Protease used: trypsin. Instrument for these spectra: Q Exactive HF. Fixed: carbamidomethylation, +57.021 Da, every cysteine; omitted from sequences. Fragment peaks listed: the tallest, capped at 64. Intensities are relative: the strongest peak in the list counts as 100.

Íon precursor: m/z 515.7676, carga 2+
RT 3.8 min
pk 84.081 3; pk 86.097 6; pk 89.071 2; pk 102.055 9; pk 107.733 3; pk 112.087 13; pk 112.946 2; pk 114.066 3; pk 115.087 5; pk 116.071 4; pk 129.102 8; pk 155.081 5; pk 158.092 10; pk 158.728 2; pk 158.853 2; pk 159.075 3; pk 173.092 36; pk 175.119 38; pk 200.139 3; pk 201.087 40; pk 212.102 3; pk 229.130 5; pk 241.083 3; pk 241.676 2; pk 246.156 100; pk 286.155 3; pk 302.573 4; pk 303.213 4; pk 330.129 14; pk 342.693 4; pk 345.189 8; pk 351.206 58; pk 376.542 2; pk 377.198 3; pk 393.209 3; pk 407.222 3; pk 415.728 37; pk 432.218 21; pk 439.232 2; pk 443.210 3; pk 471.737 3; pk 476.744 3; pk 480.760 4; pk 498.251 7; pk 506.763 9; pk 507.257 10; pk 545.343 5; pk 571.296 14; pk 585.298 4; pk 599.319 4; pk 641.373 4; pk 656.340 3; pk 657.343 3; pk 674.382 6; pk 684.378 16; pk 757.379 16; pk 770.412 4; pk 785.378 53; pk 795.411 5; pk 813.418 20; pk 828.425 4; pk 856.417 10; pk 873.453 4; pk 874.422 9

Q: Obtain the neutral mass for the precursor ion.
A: Computed: 1029.521 Da. Method: (m/z − 1.00728) × 2.

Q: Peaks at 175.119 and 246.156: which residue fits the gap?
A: The spacing comes out at 71.037. That corresponds to alanine (A), residue mass 71.037.

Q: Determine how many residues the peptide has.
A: The peptide has 9 residues.

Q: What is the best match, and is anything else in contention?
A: AEELRGEAR 99%

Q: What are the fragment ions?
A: 86.10: imm(L/I) | 102.06: imm(E) | 112.09: imm(R-NH3) | 158.09: y1-NH3 | 173.09: a2 | 175.12: y1 | 201.09: b2 | 229.13: y2-NH3 | 246.16: y2 | 330.13: b3 | 342.69: y6-NH3²⁺ | 351.21: y6²⁺ | 415.73: y7²⁺ | 432.22: y4 | 443.21: b4 | 471.74: y8-NH3²⁺ | 506.76: prec-H2O²⁺ | 507.26: prec-NH3²⁺ | 571.30: y5-NH3 | 599.32: b5 | 656.34: b6 | 684.38: y6-NH3 | 757.38: a7 | 785.38: b7 | 813.42: y7-NH3 | 828.43: a8 | 856.42: b8

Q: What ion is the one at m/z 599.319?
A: The ion b5 accounts for m/z 599.319: the first 5 residues (AEELR), charge 1+.

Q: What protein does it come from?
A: Nephrocystin 3-like N-terminal domain-containing protein (ASPBRDRAFT_162737, A0A1L9U5M6), residues 1008 to 1016.

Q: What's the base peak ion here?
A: That peak, m/z 246.156, is y2: the last 2 residues (AR), charge 1+.